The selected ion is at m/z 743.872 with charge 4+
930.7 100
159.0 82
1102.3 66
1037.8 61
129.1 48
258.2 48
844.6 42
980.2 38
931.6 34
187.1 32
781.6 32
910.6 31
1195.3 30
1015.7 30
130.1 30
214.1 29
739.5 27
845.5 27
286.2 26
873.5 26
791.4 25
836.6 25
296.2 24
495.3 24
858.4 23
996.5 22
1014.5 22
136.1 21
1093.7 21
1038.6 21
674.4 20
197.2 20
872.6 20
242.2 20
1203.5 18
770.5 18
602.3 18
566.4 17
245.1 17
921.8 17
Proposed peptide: QLAASLWEDVGLQWQKENEEDLKDK (90%)
PTMs: none; Calculated mass: 2971.4563 Da; Explained intensity: 56%; Cleavages seen: 7 of 24; Neutral mass: 2971.459 Da; Stretches of unproven order: Q1-L2, A3-L6, G11-Q13, W14-K25
Interpreted peaks:
mz,ion
129.1,y1-H2O
159.0,Imm-W
214.1,a2
242.2,b2
245.1,y2-NH3
296.2,b3-NH3
566.4,b6-H2O
739.5,prec-H2O++++
770.5,b7
781.6,y12++
836.6,y13-H2O++
858.4,y7-H2O
930.7,y15++
980.2,y16++
996.5,b9-H2O
1014.5,b9
1037.8,y17++
1102.3,y18++
1195.3,y19++

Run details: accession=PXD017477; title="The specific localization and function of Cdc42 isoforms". The material is from Homo sapiens. Sample details: strain: HEK; material: cell lysate; extract: GFP-Trap immunoprecipitation, on-bead trypsin/LysC digest; time: 2 days after transfection. Proteins were cut into peptides with trypsin. For these measurements the instrument was Orbitrap Fusion and fragmentation was done by HCD. MS2 resolution: low (0.5 m/z tolerance).